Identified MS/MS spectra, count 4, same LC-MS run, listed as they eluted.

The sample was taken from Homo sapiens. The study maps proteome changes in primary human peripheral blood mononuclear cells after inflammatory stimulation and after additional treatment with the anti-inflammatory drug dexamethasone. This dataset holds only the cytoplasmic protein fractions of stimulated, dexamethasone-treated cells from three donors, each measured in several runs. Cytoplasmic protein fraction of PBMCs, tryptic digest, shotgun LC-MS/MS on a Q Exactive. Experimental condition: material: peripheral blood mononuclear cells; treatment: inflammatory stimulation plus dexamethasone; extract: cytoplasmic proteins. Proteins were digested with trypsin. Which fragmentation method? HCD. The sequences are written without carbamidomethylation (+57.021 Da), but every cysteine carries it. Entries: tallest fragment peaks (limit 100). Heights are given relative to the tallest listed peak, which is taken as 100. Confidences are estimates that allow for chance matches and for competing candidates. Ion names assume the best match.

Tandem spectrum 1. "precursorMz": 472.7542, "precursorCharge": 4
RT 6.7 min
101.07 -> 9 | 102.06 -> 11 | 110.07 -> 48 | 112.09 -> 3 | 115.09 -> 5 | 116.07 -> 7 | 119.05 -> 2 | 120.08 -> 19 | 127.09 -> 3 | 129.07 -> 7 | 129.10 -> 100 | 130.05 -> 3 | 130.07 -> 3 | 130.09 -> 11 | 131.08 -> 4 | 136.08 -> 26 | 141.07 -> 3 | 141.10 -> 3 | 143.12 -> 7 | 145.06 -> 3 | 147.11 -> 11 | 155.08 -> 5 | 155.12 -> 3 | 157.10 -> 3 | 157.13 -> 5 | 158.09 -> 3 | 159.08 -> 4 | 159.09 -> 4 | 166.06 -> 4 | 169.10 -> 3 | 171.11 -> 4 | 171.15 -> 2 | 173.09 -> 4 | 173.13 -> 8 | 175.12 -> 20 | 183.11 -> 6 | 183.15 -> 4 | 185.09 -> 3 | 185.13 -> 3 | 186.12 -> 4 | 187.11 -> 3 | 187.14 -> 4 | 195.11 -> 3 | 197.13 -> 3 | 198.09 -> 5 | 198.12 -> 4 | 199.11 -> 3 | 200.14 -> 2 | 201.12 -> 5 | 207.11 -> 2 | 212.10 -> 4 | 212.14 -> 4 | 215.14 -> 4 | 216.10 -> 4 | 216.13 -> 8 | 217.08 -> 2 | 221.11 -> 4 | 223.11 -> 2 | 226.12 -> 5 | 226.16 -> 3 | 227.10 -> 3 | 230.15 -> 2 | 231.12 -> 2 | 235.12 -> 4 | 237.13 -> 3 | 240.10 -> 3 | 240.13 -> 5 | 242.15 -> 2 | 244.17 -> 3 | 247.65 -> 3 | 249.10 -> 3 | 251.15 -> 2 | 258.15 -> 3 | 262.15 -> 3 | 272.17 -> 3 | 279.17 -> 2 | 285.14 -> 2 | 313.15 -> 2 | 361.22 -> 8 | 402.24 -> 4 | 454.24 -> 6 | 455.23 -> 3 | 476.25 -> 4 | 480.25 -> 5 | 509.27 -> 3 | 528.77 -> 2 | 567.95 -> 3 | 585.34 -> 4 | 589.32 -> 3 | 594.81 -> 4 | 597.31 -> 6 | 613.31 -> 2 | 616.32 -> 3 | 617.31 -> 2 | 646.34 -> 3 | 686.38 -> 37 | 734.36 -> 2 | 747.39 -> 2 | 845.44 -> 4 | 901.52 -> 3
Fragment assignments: 175.12 y1 +R, 262.15 y2 +S, 361.22 y3 +V, 476.25 y4 +D, 686.38 y6 +PI, 901.52 y8 +SK, 616.32 y12^2, 585.34 b5, 158.09 y1-NH3, 240.13 b2-NH3, 454.24 b4-H2O, 101.07 immonium Q, 112.09 immonium R-NH3
Leading candidate: KQQSIAGSADSKPIDVSR via the M+1 peak, 90%

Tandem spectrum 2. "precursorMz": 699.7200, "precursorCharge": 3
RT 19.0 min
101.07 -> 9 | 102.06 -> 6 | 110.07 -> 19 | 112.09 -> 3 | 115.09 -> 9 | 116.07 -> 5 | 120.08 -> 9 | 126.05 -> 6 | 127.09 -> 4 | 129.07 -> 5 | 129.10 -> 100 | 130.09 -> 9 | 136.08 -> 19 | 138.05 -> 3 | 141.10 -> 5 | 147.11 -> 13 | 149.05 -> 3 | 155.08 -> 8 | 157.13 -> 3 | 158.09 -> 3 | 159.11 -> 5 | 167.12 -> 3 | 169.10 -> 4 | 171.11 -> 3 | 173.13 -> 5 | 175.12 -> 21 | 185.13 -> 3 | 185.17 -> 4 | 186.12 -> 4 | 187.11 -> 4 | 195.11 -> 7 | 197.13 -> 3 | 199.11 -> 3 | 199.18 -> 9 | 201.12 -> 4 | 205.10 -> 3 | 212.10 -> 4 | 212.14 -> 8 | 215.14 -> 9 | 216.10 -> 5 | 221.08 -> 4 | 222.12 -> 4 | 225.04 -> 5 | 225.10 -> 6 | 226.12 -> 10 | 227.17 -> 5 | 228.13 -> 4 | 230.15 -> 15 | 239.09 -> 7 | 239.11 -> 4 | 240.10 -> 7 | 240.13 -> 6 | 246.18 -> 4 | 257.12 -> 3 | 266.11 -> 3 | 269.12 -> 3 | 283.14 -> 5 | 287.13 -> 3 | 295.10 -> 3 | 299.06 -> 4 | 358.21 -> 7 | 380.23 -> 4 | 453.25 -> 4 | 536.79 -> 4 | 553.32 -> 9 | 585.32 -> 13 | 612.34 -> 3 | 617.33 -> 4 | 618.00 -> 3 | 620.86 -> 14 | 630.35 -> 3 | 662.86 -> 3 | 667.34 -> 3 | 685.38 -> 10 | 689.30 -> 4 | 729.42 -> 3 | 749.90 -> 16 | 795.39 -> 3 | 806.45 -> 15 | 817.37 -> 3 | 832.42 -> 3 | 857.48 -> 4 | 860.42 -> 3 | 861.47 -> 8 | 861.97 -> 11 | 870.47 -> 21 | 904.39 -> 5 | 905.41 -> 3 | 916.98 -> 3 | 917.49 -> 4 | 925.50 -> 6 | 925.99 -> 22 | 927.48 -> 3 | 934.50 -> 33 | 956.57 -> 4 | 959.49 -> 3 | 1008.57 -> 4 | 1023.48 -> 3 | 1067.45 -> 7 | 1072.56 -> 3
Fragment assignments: 175.12 y1 +R, 630.35 y5, 729.42 y6 +V, 620.86 y10^2, 685.38 y11^2 +E, 749.90 y12^2 +E, 806.45 y13^2 +I, 870.47 y14^2 +Q, 934.50 y15^2 +Q, 230.15 b2 +TK, 358.21 b3 +Q, 158.09 y1-NH3, 287.13 y2-NH3, 612.34 y5-H2O, 861.47 y14-H2O^2, 861.97 y14-NH3^2, 925.50 y15-H2O^2, 925.99 y15-NH3^2, 212.14 b2-H2O, 101.07 immonium Q, 102.06 immonium E, 112.09 immonium R-NH3
Leading candidate: TKQQIEEQRVQVQVVER, 99%

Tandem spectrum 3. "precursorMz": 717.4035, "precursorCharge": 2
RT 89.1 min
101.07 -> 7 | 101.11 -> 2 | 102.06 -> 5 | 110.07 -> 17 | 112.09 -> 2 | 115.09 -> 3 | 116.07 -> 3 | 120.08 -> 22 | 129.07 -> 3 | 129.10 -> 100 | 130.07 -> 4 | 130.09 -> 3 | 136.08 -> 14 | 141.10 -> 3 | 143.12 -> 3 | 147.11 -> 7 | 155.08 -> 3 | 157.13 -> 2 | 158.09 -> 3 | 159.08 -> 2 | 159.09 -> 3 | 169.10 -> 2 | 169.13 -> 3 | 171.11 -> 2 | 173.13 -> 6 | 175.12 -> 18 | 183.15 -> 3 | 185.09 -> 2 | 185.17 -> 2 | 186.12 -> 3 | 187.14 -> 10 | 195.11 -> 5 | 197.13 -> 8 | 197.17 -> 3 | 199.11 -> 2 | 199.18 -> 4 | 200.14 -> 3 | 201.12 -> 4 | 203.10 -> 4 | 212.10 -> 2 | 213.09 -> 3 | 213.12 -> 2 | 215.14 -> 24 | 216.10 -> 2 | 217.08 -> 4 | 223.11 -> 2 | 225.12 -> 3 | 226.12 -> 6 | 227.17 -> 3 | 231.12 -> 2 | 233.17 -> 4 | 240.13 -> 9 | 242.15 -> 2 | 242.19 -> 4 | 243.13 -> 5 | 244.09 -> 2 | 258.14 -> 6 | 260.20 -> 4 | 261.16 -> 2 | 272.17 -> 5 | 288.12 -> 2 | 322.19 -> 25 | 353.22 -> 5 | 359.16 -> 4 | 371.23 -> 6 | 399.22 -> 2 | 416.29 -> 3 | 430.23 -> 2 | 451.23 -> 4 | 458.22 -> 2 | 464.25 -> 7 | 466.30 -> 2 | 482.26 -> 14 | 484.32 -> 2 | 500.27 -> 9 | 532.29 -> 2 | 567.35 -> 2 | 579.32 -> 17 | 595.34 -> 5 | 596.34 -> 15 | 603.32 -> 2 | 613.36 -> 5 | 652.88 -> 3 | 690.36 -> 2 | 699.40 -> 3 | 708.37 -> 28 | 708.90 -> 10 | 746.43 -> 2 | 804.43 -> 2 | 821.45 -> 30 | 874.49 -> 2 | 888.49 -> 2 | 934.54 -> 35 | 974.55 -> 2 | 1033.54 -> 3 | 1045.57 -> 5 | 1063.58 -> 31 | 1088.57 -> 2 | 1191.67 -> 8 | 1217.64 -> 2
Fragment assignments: 175.12 y1 +R, 322.19 y2 +F, 451.23 y3 +E, 579.32 y4 +K, 708.37 y5 +E, 821.45 y6 +L, 934.54 y7 +L, 1063.58 y8 +E, 532.29 y8^2, 1191.67 y9 +K, 596.34 y9^2, 652.88 y10^2 +L, 243.13 b2 +EL, 371.23 b3 +K, 500.27 b4 +E, 613.36 b5 +L, 158.09 y1-NH3, 690.36 y5-H2O, 804.43 y6-NH3, 1045.57 y8-H2O, 225.12 b2-H2O, 353.22 b3-H2O, 482.26 b4-H2O, 595.34 b5-H2O, 102.06 a1, 215.14 a2, 199.18 int. LL-CO, 227.17 int. LL, 240.13 int. KE-H2O, 242.19 int. LK, 258.14 int. KE, 484.32 int. LKEL, 101.11 immonium K, 112.09 immonium R-NH3, 120.08 immonium F
Leading candidate: ELKELLEKEFR, 99%

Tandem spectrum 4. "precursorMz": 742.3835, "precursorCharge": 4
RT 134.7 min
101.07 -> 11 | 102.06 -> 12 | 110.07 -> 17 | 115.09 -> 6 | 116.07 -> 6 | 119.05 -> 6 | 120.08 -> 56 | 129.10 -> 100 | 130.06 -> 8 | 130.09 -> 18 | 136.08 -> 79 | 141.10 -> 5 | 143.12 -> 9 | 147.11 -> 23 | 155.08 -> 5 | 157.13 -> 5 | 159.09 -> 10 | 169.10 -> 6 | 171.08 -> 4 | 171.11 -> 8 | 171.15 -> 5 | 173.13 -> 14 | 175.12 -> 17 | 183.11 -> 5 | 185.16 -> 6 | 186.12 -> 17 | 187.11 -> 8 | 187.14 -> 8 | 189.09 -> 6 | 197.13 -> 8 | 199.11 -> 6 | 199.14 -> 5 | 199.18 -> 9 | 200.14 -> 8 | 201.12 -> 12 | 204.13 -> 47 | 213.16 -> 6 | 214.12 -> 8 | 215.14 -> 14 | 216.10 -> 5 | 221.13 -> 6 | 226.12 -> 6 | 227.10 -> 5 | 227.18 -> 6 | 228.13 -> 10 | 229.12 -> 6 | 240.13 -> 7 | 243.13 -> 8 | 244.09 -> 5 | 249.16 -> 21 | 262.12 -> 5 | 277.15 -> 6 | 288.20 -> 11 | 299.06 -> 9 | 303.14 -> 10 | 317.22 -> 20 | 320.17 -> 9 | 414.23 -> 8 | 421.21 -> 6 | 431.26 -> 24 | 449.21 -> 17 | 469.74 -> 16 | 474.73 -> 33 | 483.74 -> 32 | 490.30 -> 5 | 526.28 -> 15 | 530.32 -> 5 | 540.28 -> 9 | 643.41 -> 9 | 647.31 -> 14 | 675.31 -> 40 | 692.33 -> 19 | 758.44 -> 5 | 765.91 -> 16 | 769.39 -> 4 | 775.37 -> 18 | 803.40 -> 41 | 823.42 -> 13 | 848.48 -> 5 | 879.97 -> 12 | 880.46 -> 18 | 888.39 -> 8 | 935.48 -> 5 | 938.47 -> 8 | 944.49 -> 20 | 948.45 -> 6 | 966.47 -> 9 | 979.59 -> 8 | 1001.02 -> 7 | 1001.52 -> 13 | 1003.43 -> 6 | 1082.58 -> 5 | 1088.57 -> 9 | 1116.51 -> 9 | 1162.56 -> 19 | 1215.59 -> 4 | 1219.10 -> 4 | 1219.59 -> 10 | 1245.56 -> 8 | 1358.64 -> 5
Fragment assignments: 147.11 y1 +K, 204.13 y2 +G, 317.22 y3 +L, 431.26 y4 +N, 530.32 y5 +V, 643.41 y6 +L, 758.44 y7 +D, 765.91 y14^2, 823.42 y15^2 +D, 879.97 y16^2 +L, 944.49 y17^2 +E, 1001.02 y18^2 +I, 320.17 b2 +YR, 449.21 b3 +E, 675.31 b5 +PE, 803.40 b6 +K, 966.47 b7 +Y, 483.74 b7^2, 540.28 b8^2 +I, 1162.56 b19^2, 775.37 b19^3, 1219.10 b20^2 +L, 129.10 y1-H2O, 130.09 y1-NH3, 186.12 y2-H2O, 187.11 y2-NH3, 414.23 y4-NH3, 935.48 y17-H2O^2, 303.14 b2-NH3, 948.45 b7-H2O, 474.73 b7-H2O^2, 421.21 a3, 647.31 a5, 938.47 a7, 143.12 int. LG-CO, 171.11 int. LG, 185.16 int. LV-CO, 187.14 int. LT-CO, 197.13 int. LT-H2O, 199.11 int. EP-CO, 200.14 int. NL-CO, 201.12 int. LD-CO, 213.16 int. LV, 214.12 int. VN, 215.14 int. LT, 227.10 int. EP, 228.13 int. NL, 229.12 int. LD, 243.13 int. IE, 249.16 int. YI-CO, 277.15 int. YI, 102.06 immonium E, 136.08 immonium Y, 880.46 y16^2 13C, 1001.52 y18^2 13C, 1219.59 b20^2 13C
Leading candidate: YREPEKYIELDGDRLTTEDLVNLGK, 99%